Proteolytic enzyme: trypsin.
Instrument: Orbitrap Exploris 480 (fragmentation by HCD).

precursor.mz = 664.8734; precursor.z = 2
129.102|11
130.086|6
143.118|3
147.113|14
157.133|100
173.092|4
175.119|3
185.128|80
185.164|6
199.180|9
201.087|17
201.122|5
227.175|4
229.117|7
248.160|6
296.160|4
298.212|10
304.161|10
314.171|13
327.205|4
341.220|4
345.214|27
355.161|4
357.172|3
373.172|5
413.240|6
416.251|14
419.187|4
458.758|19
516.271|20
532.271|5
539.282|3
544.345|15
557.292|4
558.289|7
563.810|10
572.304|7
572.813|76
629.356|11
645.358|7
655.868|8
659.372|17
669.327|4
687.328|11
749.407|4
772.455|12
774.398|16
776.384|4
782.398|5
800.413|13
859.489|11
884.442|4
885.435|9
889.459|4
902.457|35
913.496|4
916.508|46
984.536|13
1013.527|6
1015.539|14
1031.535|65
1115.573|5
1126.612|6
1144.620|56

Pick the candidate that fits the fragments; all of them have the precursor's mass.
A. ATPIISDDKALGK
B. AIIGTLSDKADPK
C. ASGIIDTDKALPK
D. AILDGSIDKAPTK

D, i.e. AILDGSIDKAPTK. b and y ion matches: 3 for A, 8 for B, 4 for C and 21 for D.

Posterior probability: 0.99
Assigned peaks: a2 157.133, b2 185.128, y11^2 572.813, y10 1031.535, y11 1144.620, y9 916.508, y3 345.214, y10^2 516.271, y9^2 458.758, y6 659.372, y5 544.345, y4 416.251, y1 147.113, b10 984.536, y7 772.455, y8 859.489, y1-18 129.102, y12^2 629.356, y11-18^2 563.810, b3 298.212, int IL-28 199.180, p-18^2 655.868, int LD 229.117, y11-18 1126.612, y10-18 1013.527, b4 413.240, y1-17 130.086, y2 248.160, int SI 201.122, int LDGS 373.172, int IL 227.175, b6 557.292, b9 913.496, y3-18 327.205, b6-18 539.282